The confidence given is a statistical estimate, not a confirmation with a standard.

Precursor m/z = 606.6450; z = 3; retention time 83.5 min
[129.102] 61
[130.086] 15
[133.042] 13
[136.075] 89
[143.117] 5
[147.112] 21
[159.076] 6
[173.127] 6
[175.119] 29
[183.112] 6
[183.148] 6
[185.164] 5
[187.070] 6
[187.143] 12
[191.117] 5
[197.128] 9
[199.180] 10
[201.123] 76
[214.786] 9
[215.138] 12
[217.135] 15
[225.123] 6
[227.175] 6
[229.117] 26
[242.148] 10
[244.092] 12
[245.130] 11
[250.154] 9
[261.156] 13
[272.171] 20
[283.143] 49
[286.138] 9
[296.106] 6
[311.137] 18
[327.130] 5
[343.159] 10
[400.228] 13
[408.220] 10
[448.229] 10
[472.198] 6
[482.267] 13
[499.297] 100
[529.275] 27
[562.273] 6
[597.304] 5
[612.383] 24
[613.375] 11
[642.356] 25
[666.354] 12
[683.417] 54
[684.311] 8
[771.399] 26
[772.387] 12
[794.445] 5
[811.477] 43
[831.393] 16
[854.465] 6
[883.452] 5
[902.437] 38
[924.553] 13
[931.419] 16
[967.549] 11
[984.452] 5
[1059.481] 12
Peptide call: DLNEVC[+57.0215]YLQALPNLR, 99%
Mods: carbamidomethylation on C6
Formula: C79H128N22O25S
Monoisotopic mass: 1816.9142 Da
Matched intensity: 46%
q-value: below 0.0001
From protein: Protein tilB homolog (100118264, A0A7M7LJ51)
Position in protein: 77-91
Organism: Nasonia vitripennis
Fragment annotation:
  133.042 imm C(cam)
  136.075 imm Y
  175.119 y1
  201.123 a2
  229.117 b2
  242.148 int(LQ)
  244.092 int(NE)
  250.154 y4++
  343.159 b3
  472.198 b4
  482.267 y4-NH3
  499.297 y4
  612.383 y5
  683.417 y6
  794.445 y7-NH3
  811.477 y7
  924.553 y8

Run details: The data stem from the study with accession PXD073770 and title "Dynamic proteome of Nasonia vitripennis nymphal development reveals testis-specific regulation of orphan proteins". Sample: Nasonia vitripennis. enzyme=trypsin. The peptides were measured on Q Exactive HF.